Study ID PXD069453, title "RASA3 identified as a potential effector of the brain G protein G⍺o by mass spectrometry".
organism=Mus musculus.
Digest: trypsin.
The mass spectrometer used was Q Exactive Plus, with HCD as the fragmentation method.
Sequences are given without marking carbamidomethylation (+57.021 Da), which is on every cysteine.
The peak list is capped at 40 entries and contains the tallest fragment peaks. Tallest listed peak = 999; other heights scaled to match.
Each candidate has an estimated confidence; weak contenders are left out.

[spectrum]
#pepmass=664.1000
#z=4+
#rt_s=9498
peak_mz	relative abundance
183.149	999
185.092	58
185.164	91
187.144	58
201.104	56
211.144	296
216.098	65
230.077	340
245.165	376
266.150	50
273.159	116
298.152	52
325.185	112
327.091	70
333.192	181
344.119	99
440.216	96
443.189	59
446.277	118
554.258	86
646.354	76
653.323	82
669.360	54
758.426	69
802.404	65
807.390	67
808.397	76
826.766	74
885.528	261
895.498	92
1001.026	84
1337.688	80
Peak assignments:
- 333.192: y2 +WK
- 446.277: y3 +L
- 646.354: y5 +AE
- 1337.688: y11
- 1001.026: y17++
- 211.144: b2 +PL
- 325.185: b3 +N
- 440.216: b4 +D
- 554.258: b5 +N
- 653.323: b6 +V
- 807.390: b8-H2O
- 808.397: b8-NH3
- 183.149: a2
- 216.098: internal QS
- 230.077: internal ND
- 344.119: internal NDN
- 443.189: internal NDNV
Sequence: PLNDNVATLLHQSSDRFVAELWK
ID confidence: probable
Chemical formula: C119H185N33O36
Error: +1.8 ppm
Explained intensity: 65%
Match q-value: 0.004
Protein: Myosin-10 (Myh10, Q61879)
Measured neutral mass: 2652.371 Da